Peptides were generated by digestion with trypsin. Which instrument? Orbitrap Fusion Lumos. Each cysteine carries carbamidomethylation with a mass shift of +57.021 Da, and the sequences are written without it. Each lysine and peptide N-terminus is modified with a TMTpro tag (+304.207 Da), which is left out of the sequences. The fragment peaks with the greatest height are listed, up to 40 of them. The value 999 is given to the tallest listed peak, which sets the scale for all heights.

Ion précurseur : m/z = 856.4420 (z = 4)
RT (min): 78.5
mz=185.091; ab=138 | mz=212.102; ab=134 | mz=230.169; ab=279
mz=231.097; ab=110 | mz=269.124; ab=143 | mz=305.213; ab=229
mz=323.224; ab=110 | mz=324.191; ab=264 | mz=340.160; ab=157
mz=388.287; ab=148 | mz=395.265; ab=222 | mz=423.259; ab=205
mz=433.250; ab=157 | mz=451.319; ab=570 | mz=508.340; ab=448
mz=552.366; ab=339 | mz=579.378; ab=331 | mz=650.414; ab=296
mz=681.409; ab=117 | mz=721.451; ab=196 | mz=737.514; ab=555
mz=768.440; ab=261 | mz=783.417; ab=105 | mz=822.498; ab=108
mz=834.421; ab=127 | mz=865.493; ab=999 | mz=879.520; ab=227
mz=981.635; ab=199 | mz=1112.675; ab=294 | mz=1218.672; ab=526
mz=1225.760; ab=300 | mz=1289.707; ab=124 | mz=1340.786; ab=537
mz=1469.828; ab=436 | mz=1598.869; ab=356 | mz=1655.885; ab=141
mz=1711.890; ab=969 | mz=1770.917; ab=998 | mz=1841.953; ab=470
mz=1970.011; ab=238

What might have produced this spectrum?
* KPFMLDEEGDAQTEETQPSETK	99%

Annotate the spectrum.
451.319	y1
552.366	y2
681.409	y3
768.440	y4
865.493	y5
433.250	y5^2
737.514	b1
981.635	b3
1112.675	b4
1225.760	b5
1340.786	b6
1469.828	b7
1598.869	b8
1655.885	b9
1770.917	b10
1841.953	b11
1970.011	b12
185.091	internal PS
231.097	internal TE
305.213	intact tag

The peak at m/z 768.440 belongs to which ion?
At m/z 768.440 the ion is y4, which denotes the last 4 residues (SETK), charge 1+.

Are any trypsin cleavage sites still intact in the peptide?
Count: 0.

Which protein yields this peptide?
Eukaryotic translation initiation factor 2 subunit 2 (Eif2s2, Q99L45), residues 21 to 42.